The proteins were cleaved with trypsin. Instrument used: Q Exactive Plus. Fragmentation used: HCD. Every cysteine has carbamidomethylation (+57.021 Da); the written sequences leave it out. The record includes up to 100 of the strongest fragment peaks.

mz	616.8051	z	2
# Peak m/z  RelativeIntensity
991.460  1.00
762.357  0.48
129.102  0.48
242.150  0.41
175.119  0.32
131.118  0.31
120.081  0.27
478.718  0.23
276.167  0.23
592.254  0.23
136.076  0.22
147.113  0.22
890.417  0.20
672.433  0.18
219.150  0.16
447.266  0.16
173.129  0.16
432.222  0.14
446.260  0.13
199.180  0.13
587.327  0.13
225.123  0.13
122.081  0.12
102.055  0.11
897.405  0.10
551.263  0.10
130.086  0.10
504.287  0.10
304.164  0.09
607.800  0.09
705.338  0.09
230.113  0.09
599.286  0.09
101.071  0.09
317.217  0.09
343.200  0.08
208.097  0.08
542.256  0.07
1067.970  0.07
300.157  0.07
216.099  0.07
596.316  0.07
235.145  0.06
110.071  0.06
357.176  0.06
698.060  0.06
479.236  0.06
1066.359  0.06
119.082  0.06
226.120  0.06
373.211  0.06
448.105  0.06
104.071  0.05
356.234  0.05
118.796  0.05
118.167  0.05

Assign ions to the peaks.
175.119 [y(1)], 304.164 [y(2)], 432.222 [y(4)], 592.254 [y(5)], 705.338 [y(6)], 762.357 [y(7)], 890.417 [y(8)], 991.460 [y(9)], 242.150 [b(2)], 343.200 [b(3)], 551.263 [y(10)-H2O++], 225.123 [b(2)-NH3], 607.800 [parent-H2O++], 101.071 [imm. Q], 102.055 [imm. E]

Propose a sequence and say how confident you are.
LQTQGICGAER [almost certain]

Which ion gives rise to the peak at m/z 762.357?
Assignment for m/z 762.357: y(7), i.e. the last 7 residues (GICGAER), charge 1+.

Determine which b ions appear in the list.
b2 and b3.